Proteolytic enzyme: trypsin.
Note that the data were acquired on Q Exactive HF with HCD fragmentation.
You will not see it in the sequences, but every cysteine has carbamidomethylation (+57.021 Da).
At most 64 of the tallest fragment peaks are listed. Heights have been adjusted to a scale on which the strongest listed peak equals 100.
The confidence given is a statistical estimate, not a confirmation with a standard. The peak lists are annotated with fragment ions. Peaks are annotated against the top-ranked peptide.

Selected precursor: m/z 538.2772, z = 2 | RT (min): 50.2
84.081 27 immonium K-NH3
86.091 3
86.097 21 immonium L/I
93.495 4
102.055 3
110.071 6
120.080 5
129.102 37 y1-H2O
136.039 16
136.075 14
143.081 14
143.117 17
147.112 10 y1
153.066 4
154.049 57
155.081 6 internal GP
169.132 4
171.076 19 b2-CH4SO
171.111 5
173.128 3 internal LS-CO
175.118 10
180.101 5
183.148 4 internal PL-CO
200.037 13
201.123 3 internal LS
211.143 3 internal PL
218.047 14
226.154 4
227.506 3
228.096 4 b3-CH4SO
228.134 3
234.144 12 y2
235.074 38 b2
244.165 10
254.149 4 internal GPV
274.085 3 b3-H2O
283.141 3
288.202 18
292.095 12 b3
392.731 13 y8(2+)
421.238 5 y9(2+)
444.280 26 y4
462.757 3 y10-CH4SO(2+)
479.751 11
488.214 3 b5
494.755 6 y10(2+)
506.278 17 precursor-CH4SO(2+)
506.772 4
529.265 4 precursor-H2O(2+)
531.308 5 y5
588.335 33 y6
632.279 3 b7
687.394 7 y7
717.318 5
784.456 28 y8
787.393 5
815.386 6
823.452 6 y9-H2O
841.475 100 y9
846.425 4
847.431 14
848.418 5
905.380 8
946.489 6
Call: SM[+15.9949]GPVGSPLSK
Match confidence: 99%
Lower-ranked matches: -
Precursor mass error: +1.8 ppm
Share of listed intensity explained: 61%
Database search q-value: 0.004
Cleavage: one end was not made by the enzyme
Order taken from the database: P8-L9